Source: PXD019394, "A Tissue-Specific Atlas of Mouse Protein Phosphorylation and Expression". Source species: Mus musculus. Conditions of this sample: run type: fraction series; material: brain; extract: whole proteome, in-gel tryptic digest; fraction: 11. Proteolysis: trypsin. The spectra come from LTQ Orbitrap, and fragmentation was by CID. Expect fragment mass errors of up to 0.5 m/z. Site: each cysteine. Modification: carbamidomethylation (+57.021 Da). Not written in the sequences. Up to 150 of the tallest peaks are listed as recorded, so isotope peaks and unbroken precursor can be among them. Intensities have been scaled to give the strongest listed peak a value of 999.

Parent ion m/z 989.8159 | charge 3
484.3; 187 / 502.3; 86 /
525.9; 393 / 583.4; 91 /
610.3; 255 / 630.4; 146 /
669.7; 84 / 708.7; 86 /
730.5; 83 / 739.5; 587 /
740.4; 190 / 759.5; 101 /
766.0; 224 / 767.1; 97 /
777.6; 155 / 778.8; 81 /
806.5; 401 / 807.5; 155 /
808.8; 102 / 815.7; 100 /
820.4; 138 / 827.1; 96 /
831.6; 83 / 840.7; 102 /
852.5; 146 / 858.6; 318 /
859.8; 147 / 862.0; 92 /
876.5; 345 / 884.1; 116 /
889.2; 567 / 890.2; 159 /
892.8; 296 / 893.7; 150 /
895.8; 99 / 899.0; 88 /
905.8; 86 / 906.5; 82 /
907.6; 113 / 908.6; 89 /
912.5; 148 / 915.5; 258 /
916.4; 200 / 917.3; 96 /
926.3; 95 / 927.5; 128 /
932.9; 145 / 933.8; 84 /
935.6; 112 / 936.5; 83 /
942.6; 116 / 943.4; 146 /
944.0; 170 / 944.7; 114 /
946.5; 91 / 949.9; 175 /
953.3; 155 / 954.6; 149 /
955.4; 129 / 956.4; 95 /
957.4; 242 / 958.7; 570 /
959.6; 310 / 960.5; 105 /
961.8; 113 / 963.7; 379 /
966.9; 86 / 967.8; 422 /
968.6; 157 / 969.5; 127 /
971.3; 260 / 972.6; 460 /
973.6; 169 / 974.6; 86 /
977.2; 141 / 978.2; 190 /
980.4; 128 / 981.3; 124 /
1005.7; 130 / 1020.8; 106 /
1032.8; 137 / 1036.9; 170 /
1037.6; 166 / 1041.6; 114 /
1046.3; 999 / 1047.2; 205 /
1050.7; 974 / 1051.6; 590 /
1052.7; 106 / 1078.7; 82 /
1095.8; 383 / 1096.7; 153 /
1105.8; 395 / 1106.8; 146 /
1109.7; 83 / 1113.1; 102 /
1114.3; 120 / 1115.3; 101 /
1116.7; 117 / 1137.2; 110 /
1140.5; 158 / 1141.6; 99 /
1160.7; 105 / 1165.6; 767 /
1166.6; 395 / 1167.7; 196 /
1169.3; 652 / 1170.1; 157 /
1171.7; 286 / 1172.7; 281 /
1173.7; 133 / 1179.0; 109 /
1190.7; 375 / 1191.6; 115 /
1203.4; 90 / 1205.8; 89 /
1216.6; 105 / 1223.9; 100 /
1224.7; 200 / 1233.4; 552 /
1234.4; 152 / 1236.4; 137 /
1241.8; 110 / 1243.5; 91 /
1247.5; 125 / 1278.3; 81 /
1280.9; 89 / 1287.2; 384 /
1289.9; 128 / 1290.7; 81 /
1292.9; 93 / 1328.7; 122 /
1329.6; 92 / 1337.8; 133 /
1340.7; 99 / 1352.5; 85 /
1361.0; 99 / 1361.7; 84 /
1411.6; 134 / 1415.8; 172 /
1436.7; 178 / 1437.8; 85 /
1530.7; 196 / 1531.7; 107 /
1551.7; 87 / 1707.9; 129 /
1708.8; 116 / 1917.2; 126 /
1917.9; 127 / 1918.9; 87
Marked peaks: 610.3 y5, 739.5 y6 +E, 852.5 y7 +I, 1050.7 y9 +PT, 525.9 y9++, 1165.6 y10 +D, 1328.7 y11 +Y, 1415.8 y12 +S, 1530.7 y13 +D, 766.0 y13++, 815.7 y14++ +V, 889.2 y15++ +F, 953.3 y16++ +Q, 1046.3 y18++ +EG, 1095.8 y19++ +V, 1169.3 y20++ +F, 1233.4 y21++ +Q, 1289.9 y22++ +I, 502.3 b5, 630.4 b6 +Q, 876.5 b8 +FV, 1005.7 b9 +E, 1190.7 b11 +GQ, 1337.8 b12 +F, 1436.7 b13 +V, 1236.4 b22++, 935.6 y8-H2O, 972.6 y17-H2O++, 1105.8 b20-H2O++, 740.4 y6 iso1, 1051.6 y9 iso1, 1166.6 y10 iso1, 1191.6 b11 iso1, 1329.6 y11 iso1, 1437.8 b13 iso1, 1531.7 y13 iso1
What it could be:
#1 SSLTIQFVEGQFVDSYDPTIENTFTK at M+1	90%
Protein's organism: Mus musculus
Neutral mass: 2966.426 Da (M+1 peak)
Residues the ladder does not order: S1-T4, P18-T19, T23-K26